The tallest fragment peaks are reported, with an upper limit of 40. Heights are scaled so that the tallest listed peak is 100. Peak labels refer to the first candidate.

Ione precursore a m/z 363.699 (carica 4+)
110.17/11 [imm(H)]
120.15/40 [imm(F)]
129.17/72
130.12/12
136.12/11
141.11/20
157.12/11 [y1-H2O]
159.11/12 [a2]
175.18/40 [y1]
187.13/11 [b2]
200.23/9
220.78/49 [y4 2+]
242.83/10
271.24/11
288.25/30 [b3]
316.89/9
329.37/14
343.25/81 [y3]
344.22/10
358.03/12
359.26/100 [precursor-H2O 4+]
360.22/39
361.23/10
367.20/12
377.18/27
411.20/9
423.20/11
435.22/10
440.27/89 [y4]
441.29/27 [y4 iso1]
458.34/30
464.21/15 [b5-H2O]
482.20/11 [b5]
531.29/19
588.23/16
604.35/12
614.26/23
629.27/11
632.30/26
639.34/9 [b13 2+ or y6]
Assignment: ADTGHAFLAKPPAR, 0.99
Modified residues: none; Formula: C65H102N20O18; Precursor neutral mass: 1450.767 Da; Residues whose order the peaks leave open: A1-D2, G4-H5, A6-K10, P12-A13

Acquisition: Digestion was done with trypsin. Fragmentation = HCD. Fragment tolerance: 0.5 m/z.